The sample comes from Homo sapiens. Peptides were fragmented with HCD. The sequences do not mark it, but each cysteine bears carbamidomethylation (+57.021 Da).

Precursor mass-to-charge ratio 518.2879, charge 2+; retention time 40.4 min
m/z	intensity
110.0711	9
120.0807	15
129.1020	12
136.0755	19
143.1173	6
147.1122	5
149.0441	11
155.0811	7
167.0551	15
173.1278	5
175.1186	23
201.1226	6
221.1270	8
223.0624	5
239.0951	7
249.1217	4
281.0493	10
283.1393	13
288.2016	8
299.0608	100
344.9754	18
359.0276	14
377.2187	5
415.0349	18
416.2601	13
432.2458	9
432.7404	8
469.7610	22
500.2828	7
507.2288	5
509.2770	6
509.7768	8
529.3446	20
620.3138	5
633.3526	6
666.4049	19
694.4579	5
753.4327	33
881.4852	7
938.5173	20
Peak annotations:
175.1186 y1 +R
288.2016 y2 +L
416.2601 y3 +Q
529.3446 y4 +L
666.4049 y5 +H
753.4327 y6 +S
377.2187 y6²⁺
881.4852 y7 +Q
938.5173 y8 +G
469.7610 y8²⁺
155.0811 b2 +PG
283.1393 b3 +Q
507.2288 b5 +SH
620.3138 b6 +L
432.2458 y7-H2O²⁺
432.7404 y7-NH3²⁺
509.2770 prec-H2O²⁺
509.7768 prec-NH3²⁺
110.0711 immonium H
Match: PGQSHLQLR
Est. probability: 99%
Matched intensity: 45% | Bonds covered: 8 of 8 | Protein match: UNC5C-like protein (UNC5CL, Q8IV45) | Position in protein: 258-266 | Precursor neutral mass: 1034.561 Da